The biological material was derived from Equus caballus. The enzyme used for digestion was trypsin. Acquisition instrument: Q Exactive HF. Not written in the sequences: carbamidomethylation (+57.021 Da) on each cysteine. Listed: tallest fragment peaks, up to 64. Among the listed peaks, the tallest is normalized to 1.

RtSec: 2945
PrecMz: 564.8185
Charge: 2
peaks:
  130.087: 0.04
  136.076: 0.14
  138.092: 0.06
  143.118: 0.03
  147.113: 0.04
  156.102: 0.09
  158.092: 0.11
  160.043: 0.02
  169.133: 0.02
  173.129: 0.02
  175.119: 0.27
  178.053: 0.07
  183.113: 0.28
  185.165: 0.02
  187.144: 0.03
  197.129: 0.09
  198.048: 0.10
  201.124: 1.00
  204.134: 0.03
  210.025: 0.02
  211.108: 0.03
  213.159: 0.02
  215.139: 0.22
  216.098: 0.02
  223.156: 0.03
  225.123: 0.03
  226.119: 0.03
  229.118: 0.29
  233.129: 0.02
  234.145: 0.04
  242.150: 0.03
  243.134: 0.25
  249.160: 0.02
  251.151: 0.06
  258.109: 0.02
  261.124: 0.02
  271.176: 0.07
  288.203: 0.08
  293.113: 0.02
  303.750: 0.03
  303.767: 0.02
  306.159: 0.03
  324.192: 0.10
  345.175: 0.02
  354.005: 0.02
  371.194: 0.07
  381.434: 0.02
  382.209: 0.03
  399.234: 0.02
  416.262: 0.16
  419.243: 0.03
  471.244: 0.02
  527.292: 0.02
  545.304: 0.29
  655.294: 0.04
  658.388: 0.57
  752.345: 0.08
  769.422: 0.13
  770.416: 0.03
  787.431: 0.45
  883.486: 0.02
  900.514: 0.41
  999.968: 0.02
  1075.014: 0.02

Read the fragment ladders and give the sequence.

The precursor, m/z 564.8185 with charge state 2+, has neutral mass 1127.622 Da.

In the y series, reading runs from the C-terminus and begins at water plus a proton (19.018):
y1 175.119: +156.101 = R
y2 288.203: +113.084 = L/I
y3 416.262: +128.059 = Q
y4 545.304: +129.042 = E
y5 658.388: +113.084 = L/I
y6 787.431: +129.043 = E
y7 900.514: +113.083 = L/I
Remaining mass between the last y ion and MH+: 228.12 = perhaps D + L/I, or E + V (order unknown)

The b series is read from the N-terminus and starts from a proton (1.007):
b2 229.118: +228.111 = perhaps D + L/I, or E + V, or M + P (order unknown)
b4 471.244: +242.126 = perhaps E + L/I, or K + N (order unknown)

What the steps support is (228.111 Da)LELEQLR; they leave the rest open. Each L may be isoleucine.

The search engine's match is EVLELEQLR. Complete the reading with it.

EV accounts for the 228.111 gap (calc. 228.111).
The whole peptide comes to 1127.619 Da, against 1127.622 measured.

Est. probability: 0.99
Fragment assignments: 158.09 [y1-17] | 175.12 [y1] | 185.17 [int. VL-28] | 201.12 [a2] | 211.11 [b2-18] | 213.16 [int. VL] | 215.14 [int. LE-28] | 225.12 [int. LE-18] | 229.12 [b2] | 242.15 [int. QL] | 243.13 [int. LE] | 258.11 [int. EQ] | 271.18 [y2-17] | 288.20 [y2] | 324.19 [b3-18] | 371.19 [int. LEQ] | 399.23 [y3-17] | 416.26 [y3] | 471.24 [b4] | 527.29 [y4-18] | 545.30 [y4] | 658.39 [y5] | 769.42 [y6-18] | 787.43 [y6] | 883.49 [y7-17] | 900.51 [y7]